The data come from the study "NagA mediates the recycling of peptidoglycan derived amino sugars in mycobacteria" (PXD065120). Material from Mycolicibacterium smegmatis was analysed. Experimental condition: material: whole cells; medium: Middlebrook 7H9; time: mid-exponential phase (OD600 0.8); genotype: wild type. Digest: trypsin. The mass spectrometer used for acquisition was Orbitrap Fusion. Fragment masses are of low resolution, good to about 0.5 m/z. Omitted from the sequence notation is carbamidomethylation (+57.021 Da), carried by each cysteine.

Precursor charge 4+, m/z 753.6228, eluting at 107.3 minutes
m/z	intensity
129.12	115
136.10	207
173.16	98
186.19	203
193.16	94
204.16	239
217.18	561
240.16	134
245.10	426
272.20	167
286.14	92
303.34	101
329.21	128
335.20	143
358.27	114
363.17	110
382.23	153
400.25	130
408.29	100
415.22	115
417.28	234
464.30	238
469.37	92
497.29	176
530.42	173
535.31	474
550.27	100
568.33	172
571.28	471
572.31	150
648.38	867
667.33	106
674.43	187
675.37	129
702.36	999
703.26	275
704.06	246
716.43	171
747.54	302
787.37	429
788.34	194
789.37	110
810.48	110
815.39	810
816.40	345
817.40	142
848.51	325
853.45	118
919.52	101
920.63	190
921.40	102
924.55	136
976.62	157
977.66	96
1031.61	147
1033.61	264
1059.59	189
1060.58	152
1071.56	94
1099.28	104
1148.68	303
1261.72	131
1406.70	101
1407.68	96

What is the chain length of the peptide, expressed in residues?
26 amino acid residues.

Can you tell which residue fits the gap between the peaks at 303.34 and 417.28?
The match is asparagine (N): gap 113.94, residue mass 114.04.

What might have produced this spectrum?
RDPMAMLPFLGYNVGDYFAHWINVGK (prob. 0.99)

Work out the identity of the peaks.
204.16: y2
303.34: y3
417.28: y4
716.43: y6
853.45: y7
924.55: y8
1071.56: y9
1406.70: y12
810.48: y14^2+
920.63: y16^2+
1099.28: y19^2+
272.20: b2
571.28: b5
702.36: b6
815.39: b7
408.29: b7^2+
1059.59: b9
1148.68: b20^2+
186.19: y2-H2O
400.25: y4-NH3
129.12: a1 or y1-H2O
286.14: b5^2+ or y3-NH3
530.42: y5 or b9^2+
136.10: Y immonium
572.31: b5 iso1
703.26: b6 iso1
816.40: b7 iso1
1060.58: b9 iso1
1407.68: y12 iso1

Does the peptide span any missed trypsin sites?
Uncut after R1; total 1.

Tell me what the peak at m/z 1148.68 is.
Peak m/z 1148.68 -> b20^2+: the first 20 residues (RDPMAMLPFLGYNVGDYFAH), charge 2+.

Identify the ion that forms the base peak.
It is b6 at m/z 702.36: the first 6 residues (RDPMAM), charge 1+.